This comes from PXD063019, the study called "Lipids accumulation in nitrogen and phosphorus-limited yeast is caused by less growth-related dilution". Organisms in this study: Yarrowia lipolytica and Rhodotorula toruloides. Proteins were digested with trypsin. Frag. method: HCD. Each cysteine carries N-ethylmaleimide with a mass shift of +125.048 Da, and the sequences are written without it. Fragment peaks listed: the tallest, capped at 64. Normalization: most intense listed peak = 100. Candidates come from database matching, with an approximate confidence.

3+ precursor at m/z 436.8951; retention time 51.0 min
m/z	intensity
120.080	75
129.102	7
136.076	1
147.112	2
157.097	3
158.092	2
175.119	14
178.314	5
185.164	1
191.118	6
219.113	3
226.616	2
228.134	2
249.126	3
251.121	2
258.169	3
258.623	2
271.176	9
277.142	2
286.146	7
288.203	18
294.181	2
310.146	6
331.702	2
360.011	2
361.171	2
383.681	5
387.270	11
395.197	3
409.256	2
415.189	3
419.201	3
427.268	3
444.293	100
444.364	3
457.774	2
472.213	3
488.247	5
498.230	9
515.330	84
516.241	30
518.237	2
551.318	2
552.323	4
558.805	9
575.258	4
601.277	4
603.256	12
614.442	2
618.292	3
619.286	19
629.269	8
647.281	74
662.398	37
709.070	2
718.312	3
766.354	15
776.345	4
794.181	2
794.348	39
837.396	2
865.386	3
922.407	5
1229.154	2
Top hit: ERETMFAGVIR
Confidence: 0.99
Monoisotopic mass: 1307.6656 Da; Share of listed intensity explained: 85%; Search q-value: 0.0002
Marked peaks: 120.080 is immonium F, 129.102 is internal GV-CO, 157.097 is internal GV, 158.092 is y1-NH3, 175.119 is y1, 191.118 is internal FA-CO, 219.113 is internal FA, 228.134 is internal AGV, 258.169 is y5 2+, 258.623 is b4 2+, 271.176 is y2-NH3, 288.203 is y2, 331.702 is y6 2+, 387.270 is y3, 415.189 is b3, 427.268 is y4-NH3, 444.293 is y4, 488.247 is a4, 498.230 is b4-H2O, 515.330 is y5, 516.241 is b4, 518.237 is internal RETM, 619.286 is a5, 629.269 is b5-H2O, 647.281 is b5, 662.398 is y6, 766.354 is a6, 776.345 is b6-H2O, 794.348 is b6, 837.396 is a7, 865.386 is b7, 922.407 is b8